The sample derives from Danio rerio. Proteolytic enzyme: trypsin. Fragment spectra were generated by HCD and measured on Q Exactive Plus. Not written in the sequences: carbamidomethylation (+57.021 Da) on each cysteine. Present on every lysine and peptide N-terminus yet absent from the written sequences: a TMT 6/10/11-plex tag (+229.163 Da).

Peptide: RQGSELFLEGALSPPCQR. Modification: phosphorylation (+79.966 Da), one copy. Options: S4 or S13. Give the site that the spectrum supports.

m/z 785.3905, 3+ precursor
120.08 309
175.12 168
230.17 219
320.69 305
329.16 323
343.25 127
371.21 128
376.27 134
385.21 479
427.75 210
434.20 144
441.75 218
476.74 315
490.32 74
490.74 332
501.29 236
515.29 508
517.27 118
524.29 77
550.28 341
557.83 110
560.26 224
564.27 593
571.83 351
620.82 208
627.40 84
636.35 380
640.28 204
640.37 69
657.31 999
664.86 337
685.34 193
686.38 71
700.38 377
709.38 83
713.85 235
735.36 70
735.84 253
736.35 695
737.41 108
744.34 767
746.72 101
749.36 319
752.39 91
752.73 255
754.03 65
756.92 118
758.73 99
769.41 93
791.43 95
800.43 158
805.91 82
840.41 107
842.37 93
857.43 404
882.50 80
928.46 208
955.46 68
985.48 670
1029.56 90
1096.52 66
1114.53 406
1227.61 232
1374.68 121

For b(7)^2+ at 564.27, y(6) at 744.34 and y(9) at 985.48, S4 gives a match and placement on S13 gives none. Site = S4; peptide = RQGS[Phospho]ELFLEGALSPPCQR.

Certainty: almost certain, 99%
Fragment ions:
120.08,F immonium
175.12,y(1)
230.17,cleaved tag
320.69,b(4)-98^2+
329.16,y(5)^2+
385.21,b(5)-98^2+
434.20,b(5)^2+
441.75,b(6)-98^2+
490.74,b(6)^2+
515.29,b(7)-98^2+
560.26,y(4)
564.27,b(7)^2+
571.83,b(8)-98^2+
620.82,b(8)^2+
636.35,b(9)-98^2+
640.28,y(5)-17
640.37,b(4)-98
657.31,y(5)
664.86,b(10)-98^2+
685.34,b(9)^2+
700.38,b(11)-98^2+
713.85,b(10)^2+
744.34,y(6)
749.36,b(11)^2+
752.73,precursor-98^3+
756.92,b(12)-98^2+
769.41,b(5)-98
800.43,b(13)-98^2+
805.91,b(12)^2+
857.43,y(7)
882.50,b(6)-98
928.46,y(8)
985.48,y(9)
1029.56,b(7)-98
1096.52,y(10)-18
1114.53,y(10)
1227.61,y(11)
1374.68,y(12)